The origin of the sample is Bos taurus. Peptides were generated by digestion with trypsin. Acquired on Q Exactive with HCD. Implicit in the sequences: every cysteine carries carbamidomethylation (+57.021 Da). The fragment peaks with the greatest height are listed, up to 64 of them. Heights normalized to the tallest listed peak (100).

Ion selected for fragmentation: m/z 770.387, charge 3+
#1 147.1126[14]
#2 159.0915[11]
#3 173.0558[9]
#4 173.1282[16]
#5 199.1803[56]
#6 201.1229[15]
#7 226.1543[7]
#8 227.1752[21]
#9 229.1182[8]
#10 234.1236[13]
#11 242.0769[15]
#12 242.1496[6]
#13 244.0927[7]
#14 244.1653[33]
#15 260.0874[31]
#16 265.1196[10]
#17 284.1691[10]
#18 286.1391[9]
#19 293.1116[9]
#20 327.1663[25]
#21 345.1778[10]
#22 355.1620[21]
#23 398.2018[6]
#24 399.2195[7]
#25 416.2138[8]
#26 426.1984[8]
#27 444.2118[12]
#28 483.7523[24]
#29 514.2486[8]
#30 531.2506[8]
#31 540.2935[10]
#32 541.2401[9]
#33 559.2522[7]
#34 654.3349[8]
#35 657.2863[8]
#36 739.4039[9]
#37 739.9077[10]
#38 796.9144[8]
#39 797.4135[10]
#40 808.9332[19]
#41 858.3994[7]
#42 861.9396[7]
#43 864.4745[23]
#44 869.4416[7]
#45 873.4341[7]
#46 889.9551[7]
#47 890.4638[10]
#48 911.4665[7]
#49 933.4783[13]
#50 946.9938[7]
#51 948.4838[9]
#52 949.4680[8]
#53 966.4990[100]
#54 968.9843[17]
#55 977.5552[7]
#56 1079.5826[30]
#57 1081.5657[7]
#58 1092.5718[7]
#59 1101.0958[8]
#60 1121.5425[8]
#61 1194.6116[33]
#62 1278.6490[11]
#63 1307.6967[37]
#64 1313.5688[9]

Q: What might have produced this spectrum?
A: GDSLASWDGILDLPEQNTIHK, probability 99%

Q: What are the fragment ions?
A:
147.1126 y1 +K
284.1691 y2 +H
869.4416 y7
966.4990 y8 +P
483.7523 y8^2
1079.5826 y9 +L
540.2935 y9^2
1194.6116 y10 +D
1307.6967 y11 +L
739.4039 y13^2 +GI
796.9144 y14^2 +D
889.9551 y15^2 +W
933.4783 y16^2 +S
968.9843 y17^2 +A
173.0558 b2 +GD
260.0874 b3 +S
444.2118 b5 +LA
948.4838 y8-H2O
949.4680 y8-NH3
242.0769 b3-H2O
355.1620 b4-H2O
426.1984 b5-H2O
416.2138 a5
173.1282 int SL-CO
199.1803 int IL-CO
201.1229 int SL
227.1752 int IL
229.1182 int LD
286.1391 int DGI
159.0915 imm. W
739.9077 y13^2 13C
797.4135 y14^2 13C
890.4638 y15^2 13C

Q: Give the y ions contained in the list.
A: y1, y2, y7, y8, y9, y10, y11, y13, y14, y15, y16 and y17.

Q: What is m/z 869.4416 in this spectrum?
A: The m/z 869.4416 peak is y7, meaning the last 7 residues (EQNTIHK), charge 1+.

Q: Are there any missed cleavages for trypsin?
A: Zero missed sites.

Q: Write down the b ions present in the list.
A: b2, b3 and b5.